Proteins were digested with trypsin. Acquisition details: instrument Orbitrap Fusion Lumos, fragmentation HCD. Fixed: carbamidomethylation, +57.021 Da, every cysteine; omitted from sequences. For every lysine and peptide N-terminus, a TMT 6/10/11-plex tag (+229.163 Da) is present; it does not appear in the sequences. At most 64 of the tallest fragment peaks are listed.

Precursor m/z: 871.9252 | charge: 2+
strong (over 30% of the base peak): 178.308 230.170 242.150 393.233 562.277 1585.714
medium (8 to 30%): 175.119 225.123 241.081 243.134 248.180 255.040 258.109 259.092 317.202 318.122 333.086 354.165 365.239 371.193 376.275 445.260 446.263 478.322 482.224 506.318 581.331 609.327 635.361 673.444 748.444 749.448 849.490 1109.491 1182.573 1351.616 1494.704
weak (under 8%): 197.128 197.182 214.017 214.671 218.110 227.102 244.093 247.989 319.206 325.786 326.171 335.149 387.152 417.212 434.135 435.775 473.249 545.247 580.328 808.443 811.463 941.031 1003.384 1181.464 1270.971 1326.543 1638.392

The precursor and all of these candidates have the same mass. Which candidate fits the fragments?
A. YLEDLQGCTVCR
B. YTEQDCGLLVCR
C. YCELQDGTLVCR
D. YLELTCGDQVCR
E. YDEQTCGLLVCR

D

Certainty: 0.99
Assignments: y1 (175.119) | cleaved tag (230.170) | y2-NH3 (318.122) | internal-CGD (333.086) | y2 (335.149) | a1 (365.239) | b1 (393.233) | internal-TCGD (434.135) | a2 (478.322) | b2 (506.318) | y4-NH3 (545.247) | y4 (562.277) | b3 (635.361) | b4 (748.444) | b5 (849.490)